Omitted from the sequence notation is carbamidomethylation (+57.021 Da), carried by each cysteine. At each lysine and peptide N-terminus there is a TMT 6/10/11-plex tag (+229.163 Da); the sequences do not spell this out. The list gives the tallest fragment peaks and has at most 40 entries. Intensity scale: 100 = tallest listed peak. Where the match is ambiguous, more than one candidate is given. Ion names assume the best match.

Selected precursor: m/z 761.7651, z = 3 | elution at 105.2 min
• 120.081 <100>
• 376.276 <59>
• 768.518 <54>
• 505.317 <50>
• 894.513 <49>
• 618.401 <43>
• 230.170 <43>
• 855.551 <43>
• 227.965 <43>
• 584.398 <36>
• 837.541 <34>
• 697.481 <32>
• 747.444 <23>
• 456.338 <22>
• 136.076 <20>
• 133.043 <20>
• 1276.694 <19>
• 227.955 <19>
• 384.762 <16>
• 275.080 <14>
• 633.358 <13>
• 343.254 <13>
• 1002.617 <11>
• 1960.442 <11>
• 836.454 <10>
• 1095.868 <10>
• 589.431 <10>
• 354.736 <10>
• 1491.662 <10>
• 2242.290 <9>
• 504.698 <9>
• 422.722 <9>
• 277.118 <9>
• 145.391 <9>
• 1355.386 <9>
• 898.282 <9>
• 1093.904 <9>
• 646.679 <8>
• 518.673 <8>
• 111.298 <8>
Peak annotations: y1 +K 376.276, y2 +E 505.317, y3 +L 618.401, y4 +E 747.444, y5 +F 894.513, b1 +L 343.254, b2 +L 456.338, b3 +Q 584.398, b4 +L 697.481, b5 +A 768.518, b6 +S 855.551, b7 +F 1002.617, b9 +CN 1276.694, b6-H2O 837.541, internal CN 275.080, internal FE 277.118, immonium F 120.081, immonium C(cam) 133.043, tag ion 230.170
Peptide: LLQLASFCNIFELEK
Match confidence: very strong
Mods: only the fixed ones
Chemical formula: C100[13C]8H173N21[15N]2O28S
Theoretical neutral mass: 2282.2750 Da
Precursor error: -0.7 ppm
Explained intensity: 72%
Bonds covered: 13 of 14
Source protein: Eukaryotic translation initiation factor 3 subunit A (eIF3a, Q9VN25)
Neutral mass: 2282.273 Da
Order not shown by the fragments: C8-N9

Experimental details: The sample material stems from Drosophila melanogaster. Experimental condition: material: embryos; time: 18-24 h after egg laying; extract: anti-HA immunoprecipitation; mixed conditions: BRWD3-HA IP and Oregon-R control IP, 3 replicates each. Digestion of the proteins employed trypsin. Instrument used: Orbitrap Fusion. Fragmentation used: HCD.